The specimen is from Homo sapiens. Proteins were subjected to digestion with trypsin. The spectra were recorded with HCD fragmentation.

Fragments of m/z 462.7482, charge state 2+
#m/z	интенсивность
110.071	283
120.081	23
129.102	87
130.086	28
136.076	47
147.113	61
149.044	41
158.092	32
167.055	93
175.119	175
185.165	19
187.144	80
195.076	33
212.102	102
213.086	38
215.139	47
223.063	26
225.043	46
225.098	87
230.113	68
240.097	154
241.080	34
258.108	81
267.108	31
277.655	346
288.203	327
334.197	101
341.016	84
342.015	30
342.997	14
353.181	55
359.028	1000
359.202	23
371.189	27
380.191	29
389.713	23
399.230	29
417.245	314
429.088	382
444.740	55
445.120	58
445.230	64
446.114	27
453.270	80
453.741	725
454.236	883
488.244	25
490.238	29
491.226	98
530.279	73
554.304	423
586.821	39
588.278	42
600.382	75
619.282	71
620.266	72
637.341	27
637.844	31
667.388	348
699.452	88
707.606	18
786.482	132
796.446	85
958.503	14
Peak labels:
mz,ion
454.236,precursor-NH3 2+
453.741,precursor-H2O 2+
554.304,y4
667.388,y5
277.655,y4 2+
288.203,y2
417.245,y3
110.071,immonium H
175.119,y1
240.097,b2-H2O
334.197,y5 2+
491.226,b4-NH3
258.108,b2
620.266,b5-NH3
619.282,b5-H2O
230.113,a2
353.181,b3-H2O
241.080,b2-NH3
158.092,y1-NH3
267.108,internal HE
490.238,b4-H2O
380.191,internal EIH
371.189,b3
389.713,y6-H2O 2+
Proposed sequence: QEIHELR - almost certain, 99%
Mods: none; Elemental formula: C39H65N13O13; Bond coverage: 5 of 6; Protein: Epidermal growth factor-like protein 8 (EGFL8, Q99944); Protein's organism: Homo sapiens; Order taken from the database: Q1-E2